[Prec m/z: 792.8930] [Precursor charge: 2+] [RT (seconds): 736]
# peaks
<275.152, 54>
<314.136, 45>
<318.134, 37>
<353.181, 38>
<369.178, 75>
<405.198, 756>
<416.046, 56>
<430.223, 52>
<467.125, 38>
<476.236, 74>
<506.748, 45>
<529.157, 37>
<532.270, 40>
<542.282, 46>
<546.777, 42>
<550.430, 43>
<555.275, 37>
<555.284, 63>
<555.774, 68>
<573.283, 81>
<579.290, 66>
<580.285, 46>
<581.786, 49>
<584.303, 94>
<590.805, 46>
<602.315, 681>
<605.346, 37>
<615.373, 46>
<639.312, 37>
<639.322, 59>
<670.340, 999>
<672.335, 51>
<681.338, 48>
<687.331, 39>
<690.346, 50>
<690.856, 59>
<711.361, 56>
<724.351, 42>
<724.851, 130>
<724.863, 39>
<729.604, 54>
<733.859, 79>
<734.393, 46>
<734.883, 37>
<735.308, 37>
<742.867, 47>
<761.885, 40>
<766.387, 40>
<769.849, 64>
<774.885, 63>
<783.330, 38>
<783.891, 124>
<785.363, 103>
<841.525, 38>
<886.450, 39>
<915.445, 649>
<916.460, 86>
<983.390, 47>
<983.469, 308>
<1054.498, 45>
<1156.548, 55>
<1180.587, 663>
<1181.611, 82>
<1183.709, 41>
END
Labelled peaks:
ion	m/z
y7	670.340
y4	405.198
b6	602.315
b12	1180.587
b9	915.445
y10	983.469
b15-NH3²⁺	724.851
precursor-H2O²⁺	783.891
y8	785.363
b6-H2O	584.303
y6	573.283
y5	476.236
b13²⁺	639.322
b4	430.223
b12-H2O²⁺	581.786
b14-NH3²⁺	681.338
b12²⁺	590.805
y11	1054.498
internal PTD	314.136
b10²⁺	506.748
b15-H2O²⁺	724.351
b11²⁺	555.275
Likeliest peptide: KETATAPTDPPAPTST
Match probability: 99%
Other possibilities: none found
Modifications: none
Calculated mass: 1583.7679 Da
Matched intensity: 71%
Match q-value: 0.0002
Organism: Mus musculus
Residues whose order the peaks leave open: K1-A4, P7-T8, T14-T16

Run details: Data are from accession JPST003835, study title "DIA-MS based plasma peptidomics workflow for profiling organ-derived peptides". The sample comes from Mus musculus. Experimental condition: material: liver; extract: endogenous peptide extract. No protease digestion was performed before the peptides were measured. Instrument of acquisition: timsTOF HT.